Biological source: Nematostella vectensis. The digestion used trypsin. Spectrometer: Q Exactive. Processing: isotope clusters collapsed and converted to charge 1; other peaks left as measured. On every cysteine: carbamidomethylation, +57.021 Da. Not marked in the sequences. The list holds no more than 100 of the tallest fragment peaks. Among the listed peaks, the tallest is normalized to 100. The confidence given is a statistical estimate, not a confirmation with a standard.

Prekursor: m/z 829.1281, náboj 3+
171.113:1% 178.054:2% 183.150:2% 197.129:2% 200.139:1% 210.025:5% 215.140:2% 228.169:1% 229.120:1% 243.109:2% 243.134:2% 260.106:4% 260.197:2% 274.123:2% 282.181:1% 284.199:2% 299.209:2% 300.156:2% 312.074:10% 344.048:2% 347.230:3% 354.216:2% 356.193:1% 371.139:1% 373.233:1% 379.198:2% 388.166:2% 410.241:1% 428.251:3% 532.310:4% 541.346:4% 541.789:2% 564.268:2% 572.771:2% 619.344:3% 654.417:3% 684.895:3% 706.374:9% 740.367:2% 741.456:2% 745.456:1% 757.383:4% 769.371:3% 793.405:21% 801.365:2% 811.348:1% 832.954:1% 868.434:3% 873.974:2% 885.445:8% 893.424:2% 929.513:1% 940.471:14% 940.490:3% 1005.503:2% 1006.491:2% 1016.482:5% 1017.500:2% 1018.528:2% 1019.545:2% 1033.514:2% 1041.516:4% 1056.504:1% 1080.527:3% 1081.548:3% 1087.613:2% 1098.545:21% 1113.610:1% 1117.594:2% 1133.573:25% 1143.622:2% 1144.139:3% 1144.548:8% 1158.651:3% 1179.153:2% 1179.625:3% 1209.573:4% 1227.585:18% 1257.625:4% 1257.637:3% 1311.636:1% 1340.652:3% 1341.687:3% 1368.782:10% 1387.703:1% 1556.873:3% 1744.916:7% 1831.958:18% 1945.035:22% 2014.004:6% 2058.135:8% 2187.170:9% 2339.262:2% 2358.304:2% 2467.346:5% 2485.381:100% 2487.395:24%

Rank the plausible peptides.
KAVEILSGMSTPLALNDRESLLK - secure

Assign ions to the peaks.
b2 (200.139), y2 (260.197), b3-NH3 (282.181), b3 (299.209), AVE internal (300.156), y6++ (373.233), b4-H2O (410.241), b4 (428.251), b6 (654.417), y12++ (684.895), b7 (741.456), y6 (745.456), b9 (929.513), y9 (1087.613), b11 (1117.594), y21++ (1143.622), y10 (1158.651), y22++ (1179.153), y12 (1368.782), y14 (1556.873), y16 (1744.916), y17 (1831.958), y18 (1945.035), y19 (2058.135), y20 (2187.170), b22 (2339.262), precursor (2485.381)